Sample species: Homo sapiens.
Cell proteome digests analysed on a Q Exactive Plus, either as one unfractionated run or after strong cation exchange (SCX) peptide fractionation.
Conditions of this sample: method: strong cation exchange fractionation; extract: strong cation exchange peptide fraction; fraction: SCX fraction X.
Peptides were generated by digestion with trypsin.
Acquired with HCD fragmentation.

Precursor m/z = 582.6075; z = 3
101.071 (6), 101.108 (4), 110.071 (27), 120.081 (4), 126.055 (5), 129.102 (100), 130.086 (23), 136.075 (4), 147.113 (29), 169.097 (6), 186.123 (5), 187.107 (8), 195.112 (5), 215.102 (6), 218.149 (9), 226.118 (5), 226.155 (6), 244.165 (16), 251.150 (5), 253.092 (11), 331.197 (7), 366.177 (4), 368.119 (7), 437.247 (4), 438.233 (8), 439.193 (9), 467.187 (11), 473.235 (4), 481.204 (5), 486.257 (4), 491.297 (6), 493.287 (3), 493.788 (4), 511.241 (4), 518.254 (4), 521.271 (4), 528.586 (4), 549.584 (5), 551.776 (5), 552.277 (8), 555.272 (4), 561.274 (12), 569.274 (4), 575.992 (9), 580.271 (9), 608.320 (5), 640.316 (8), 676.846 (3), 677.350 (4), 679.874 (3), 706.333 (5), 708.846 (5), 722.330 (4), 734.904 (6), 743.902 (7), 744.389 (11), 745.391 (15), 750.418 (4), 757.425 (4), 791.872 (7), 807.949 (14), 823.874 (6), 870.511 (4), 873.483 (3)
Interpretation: VDDHLM[+15.9949]GKQHMGYAK [90%] or VDDHLMGKQHM[+15.9949]GYAK [5%]
Same sequence; the site is what is uncertain.
Monoisotopic mass: 1744.8025 Da; Precursor mass error: -1.1 ppm; Backbone bonds with an ion: 10 of 14; From protein: Luc7-like protein 3 (LUC7L3, O95232); Position in protein: 208-222
Peak labels, assuming the first:
| m/z | ion |
|---|---|
| 101.071 | Q immonium |
| 101.108 | K immonium |
| 110.071 | H immonium |
| 129.102 | y1-H2O |
| 130.086 | y1-NH3 |
| 136.075 | Y immonium |
| 147.113 | y1 |
| 187.107 | a2 |
| 215.102 | b2 |
| 218.149 | y2 |
| 366.177 | internal-DHL |
| 368.119 | internal-DDH |
| 438.233 | y4 |
| 439.193 | a4 |
| 467.187 | b4 |
| 473.235 | y8-NH3++ |
| 481.204 | internal-DDHL |
| 511.241 | y13+++ |
| 549.584 | y14+++ |
| 552.277 | a5 |
| 561.274 | p-CH4SO+++ |
| 569.274 | y5 |
| 580.271 | b5 |
| 608.320 | y11-CH4SO++ |
| 640.316 | y11++ |
| 676.846 | y12-CH4SO++ |
| 677.350 | y12-CH4SO++ M+1 |
| 706.333 | y6 |
| 708.846 | y12++ |
| 791.872 | y14-CH4SO++ |
| 823.874 | y14++ |